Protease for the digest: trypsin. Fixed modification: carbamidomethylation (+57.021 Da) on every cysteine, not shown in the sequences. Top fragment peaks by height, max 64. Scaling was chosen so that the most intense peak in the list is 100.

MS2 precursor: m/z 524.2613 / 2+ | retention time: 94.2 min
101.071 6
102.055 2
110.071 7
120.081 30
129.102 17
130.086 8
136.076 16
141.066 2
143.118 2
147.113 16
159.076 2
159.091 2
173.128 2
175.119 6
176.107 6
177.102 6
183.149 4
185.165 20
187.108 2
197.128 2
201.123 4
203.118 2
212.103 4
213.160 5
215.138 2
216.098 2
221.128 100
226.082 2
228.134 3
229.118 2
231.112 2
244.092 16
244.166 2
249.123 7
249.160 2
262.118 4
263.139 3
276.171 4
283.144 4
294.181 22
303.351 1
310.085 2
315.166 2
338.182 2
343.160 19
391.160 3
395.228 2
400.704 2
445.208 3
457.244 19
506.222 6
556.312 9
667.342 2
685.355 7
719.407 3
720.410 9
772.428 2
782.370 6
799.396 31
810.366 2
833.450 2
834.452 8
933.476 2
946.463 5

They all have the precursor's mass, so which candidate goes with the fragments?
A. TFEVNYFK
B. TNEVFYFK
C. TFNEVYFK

TFNEVYFK (C). Matched b and y ions: 6 for A, 5 for B and 8 for C.

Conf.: near certain, 99%
Fragment ions:
ion	m/z
y1	147.11
y2	294.18
y3	457.24
y4	556.31
y5	685.36
y6	799.40
y7	946.46
b2	249.12
y1-H2O	129.10
y1-NH3	130.09
y2-H2O	276.17
y5-H2O	667.34
y6-NH3	782.37
b2-H2O	231.11
a2	221.13
int(EV-CO)	201.12
int(NE-CO)	216.10
int(NE-H2O)	226.08
int(EV)	229.12
int(NE)	244.09
int(FN)	262.12
int(VY)	263.14
int(NEV)	343.16
int(FNE)	391.16
int(NEVY)	506.22
E immonium	102.06
F immonium	120.08
Y immonium	136.08